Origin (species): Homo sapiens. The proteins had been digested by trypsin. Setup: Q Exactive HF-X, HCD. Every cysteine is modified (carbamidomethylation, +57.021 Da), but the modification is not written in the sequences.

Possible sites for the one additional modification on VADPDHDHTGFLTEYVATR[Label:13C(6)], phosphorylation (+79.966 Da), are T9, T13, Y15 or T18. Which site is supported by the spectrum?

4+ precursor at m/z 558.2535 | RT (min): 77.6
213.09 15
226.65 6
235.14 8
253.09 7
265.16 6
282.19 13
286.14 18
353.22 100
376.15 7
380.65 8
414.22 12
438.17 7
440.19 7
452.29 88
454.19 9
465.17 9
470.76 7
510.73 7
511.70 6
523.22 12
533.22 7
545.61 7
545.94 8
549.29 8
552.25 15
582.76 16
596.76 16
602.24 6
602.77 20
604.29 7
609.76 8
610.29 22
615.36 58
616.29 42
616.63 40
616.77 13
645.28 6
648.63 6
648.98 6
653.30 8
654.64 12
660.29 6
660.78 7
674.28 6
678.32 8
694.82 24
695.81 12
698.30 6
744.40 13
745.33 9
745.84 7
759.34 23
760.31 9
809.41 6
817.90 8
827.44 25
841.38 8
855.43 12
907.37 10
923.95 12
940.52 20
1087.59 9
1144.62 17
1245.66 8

T13 accounts for y5 at 615.36 and y6 at 744.40, which Y15 cannot do. ion(s): b10^2+ at 523.22, b11^2+ at 596.76 and b12^2+ at 653.30 | fits: T13 | does not fit: T9. Agreement with y3 at 353.22, y4 at 452.29 and y5 at 615.36 is found for T13 but not for T18. T13 carries the modification: VADPDHDHTGFLT[Phospho]EYVATR[Label:13C(6)].

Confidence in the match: 0.99
Fragment assignments:
y2	282.19
y3	353.22
y4	452.29
y4^2+	226.65
y5	615.36
y6	744.40
b3	286.14
b10^2+	523.22
b11^2+	596.76
b12^2+	653.30
y2-NH3	265.16
y7-H3PO4	827.44
y7-H3PO4^2+	414.22
y8-H3PO4	940.52
y8-H3PO4^2+	470.76
y9-H3PO4	1087.59
y10-H3PO4	1144.62
y11-H3PO4	1245.66
y14-H3PO4^2+	817.90
y16-H3PO4^2+	923.95
b13-H3PO4^2+	694.82
b14-H3PO4^2+	759.34
internal-DP	213.09
internal-DH	253.09
internal-DPDH	465.17
internal-PDHDH	602.24